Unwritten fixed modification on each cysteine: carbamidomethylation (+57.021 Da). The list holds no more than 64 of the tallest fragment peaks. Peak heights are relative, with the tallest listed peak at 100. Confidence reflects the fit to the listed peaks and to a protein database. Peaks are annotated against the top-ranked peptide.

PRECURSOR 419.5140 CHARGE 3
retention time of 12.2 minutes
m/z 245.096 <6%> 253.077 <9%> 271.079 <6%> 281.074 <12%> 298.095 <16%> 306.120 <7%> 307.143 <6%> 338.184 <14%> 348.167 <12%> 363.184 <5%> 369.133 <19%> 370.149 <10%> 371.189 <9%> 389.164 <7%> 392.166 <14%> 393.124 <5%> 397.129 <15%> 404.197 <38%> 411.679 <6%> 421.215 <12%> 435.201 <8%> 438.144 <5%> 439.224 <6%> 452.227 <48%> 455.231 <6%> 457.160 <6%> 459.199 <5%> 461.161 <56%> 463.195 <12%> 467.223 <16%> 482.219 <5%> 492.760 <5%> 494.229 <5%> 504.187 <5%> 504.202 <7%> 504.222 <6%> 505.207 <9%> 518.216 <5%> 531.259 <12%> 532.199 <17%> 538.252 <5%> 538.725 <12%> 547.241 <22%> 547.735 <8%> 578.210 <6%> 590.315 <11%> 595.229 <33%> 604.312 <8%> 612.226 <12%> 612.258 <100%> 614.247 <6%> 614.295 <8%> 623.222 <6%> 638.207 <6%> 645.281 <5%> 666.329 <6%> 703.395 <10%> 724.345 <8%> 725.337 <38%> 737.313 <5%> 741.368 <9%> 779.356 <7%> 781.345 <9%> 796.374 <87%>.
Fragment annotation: y_2 at 338.18, y_3 at 452.23, y_4 at 612.26, y_5 at 725.34, y_6 at 796.37, y_7^2 at 467.22, y_8^2 at 547.24, b_3 at 461.16, b_4 at 532.20, b_5 at 645.28, y_3-NH3 at 435.20, y_4-NH3 at 595.23, y_6-NH3 at 779.36, y_8-NH3^2 at 538.73, a_4 at 504.20, int CH at 298.10, int CHA at 369.13, int CNY at 438.14, int CHAL at 482.22
Top hit: YCHALCNYR, probability 0.99
Modified residues: only the fixed ones
Calculated monoisotopic mass: 1255.5226 Da
Share of listed intensity explained: 57%
Bond coverage: 7 of 8
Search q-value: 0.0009

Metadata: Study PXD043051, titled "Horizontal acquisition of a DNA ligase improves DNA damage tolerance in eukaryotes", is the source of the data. The sample was taken from Adineta vaga. Sample details: material: whole animal soluble protein extract. Enzyme: trypsin. Which instrument? timsTOF Pro.